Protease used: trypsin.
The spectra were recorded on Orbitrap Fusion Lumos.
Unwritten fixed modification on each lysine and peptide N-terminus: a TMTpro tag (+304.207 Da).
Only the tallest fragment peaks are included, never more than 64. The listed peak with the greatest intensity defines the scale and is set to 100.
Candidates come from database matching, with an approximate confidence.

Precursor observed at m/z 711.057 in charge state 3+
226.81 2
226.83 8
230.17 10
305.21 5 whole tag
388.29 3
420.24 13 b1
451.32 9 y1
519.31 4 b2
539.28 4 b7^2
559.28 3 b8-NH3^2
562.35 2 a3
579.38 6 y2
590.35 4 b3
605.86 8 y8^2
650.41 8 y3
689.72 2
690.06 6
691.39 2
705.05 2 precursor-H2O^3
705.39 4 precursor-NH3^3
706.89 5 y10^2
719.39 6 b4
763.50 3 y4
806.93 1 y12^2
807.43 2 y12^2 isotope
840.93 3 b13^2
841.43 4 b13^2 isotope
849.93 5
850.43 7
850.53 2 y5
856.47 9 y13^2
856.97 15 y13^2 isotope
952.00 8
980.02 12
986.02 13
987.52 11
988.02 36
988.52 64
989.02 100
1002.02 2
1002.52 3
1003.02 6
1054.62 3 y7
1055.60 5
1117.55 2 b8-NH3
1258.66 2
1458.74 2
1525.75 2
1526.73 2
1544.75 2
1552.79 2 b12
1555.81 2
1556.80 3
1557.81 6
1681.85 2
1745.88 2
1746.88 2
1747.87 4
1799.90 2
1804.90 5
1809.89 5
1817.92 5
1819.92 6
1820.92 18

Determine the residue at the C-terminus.
K (lysine).

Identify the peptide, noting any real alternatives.
DVAESDRGFSLAQK
Certainty: high

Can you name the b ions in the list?
b1, b2, b3, b4, b7, b12 and b13.

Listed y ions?
y1, y2, y3, y4, y5, y7, y8, y10, y12 and y13.

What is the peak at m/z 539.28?
Ion b7^2 is the peak at m/z 539.28: the first 7 residues (DVAESDR), charge 2+.